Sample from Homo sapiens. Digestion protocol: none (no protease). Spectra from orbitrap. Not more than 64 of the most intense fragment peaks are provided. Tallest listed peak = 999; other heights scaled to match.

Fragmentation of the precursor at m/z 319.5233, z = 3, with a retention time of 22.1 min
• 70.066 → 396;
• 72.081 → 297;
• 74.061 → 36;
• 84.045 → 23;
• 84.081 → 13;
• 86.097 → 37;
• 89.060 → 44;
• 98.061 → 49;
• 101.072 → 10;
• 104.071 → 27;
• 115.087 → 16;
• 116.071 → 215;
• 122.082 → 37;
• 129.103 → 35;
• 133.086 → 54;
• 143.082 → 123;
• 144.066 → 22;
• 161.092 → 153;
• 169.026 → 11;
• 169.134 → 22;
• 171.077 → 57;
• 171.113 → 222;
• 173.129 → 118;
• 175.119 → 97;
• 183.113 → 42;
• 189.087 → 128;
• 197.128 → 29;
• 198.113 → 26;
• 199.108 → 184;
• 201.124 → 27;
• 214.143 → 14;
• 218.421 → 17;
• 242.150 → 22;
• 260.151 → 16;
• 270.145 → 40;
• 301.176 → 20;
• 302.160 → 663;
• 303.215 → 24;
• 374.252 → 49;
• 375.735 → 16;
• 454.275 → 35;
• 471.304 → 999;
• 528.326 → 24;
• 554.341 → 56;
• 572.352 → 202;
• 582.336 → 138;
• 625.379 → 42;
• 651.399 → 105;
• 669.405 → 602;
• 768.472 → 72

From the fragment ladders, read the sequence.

Precursor (3+) at m/z 319.5233: neutral mass 955.548 Da.

y series read C-terminus first; origin at water plus a proton (19.018):
y1 175.119: +156.101 = R
y2 303.215: +128.096 = K
y3 374.252: +71.037 = A
y4 471.304: +97.052 = P
y5 572.352: +101.048 = T
y6 669.405: +97.053 = P
y7 768.472: +99.067 = V
How far from the last y ion to MH+? 188.08 = a gap that may be S + T (this step gives no order)

These steps get as far as <gap 188.08>VPTPAKR, leaving the gaps open.

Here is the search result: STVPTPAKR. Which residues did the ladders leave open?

The gap of 188.08 is ST, calculated 188.080.
The whole peptide comes to 955.545 Da, against 955.548 measured.

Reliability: very high
Fragment assignments: immonium P 70.066, immonium V 72.081, immonium T 74.061, immonium K-17 84.081, a2 161.092, internal-VP-28 169.134, b2-18 171.077, internal-PT-28 171.113, internal-TV-28 173.129, y1 175.119, internal-TV-18 183.113, b2 189.087, internal-VP 197.128, internal-PT 199.108, internal-TV 201.124, b3-18 270.145, y2 303.215, y3 374.252, y7-18^2 375.735, y4-17 454.275, y4 471.304, y5-18 554.341, y5 572.352, y6-18 651.399, y6 669.405, y7 768.472